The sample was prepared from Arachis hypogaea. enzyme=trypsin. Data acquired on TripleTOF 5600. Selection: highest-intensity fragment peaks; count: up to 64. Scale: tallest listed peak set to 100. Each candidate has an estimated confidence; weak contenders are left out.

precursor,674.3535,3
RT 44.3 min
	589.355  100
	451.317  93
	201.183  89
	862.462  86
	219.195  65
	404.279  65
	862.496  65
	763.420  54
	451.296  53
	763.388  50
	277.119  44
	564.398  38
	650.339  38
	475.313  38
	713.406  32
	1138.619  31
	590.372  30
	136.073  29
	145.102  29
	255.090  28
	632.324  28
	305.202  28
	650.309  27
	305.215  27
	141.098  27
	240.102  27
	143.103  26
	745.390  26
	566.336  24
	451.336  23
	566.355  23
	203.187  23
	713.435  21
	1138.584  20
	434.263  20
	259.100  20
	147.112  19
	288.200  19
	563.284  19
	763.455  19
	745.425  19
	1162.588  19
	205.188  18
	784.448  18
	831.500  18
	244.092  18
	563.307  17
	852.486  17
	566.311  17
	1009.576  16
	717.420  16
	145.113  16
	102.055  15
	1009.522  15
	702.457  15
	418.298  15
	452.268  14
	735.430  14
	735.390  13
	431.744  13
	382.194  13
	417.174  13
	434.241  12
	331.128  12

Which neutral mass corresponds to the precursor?
The value is 2020.039 Da, the product of (m/z − 1.00728) and 3.

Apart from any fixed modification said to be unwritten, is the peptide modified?
Yes. The peptide carries the following: an iTRAQ 8-plex tag on the N-terminus and an iTRAQ 8-plex tag on K12.

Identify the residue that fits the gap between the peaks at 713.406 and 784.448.
Peak-to-peak difference 71.042; matches alanine (A), residue mass 71.037.

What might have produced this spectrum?
(itraq8)-EESLVFEVAFDK(itraq8), 99%

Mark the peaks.
102.06 imm E; 305.22 tag ion; 434.26 b1; 451.32 y1; 563.31 b2; 566.34 y2; 632.32 b3-H2O; 650.34 b3; 713.41 y3; 735.43 a4; 745.39 b4-H2O; 763.42 b4; 784.45 y4; 862.50 b5; 1009.58 b6; 1138.58 b7

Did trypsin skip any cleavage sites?
Missed sites: 0.

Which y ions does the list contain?
y1, y2, y3 and y4.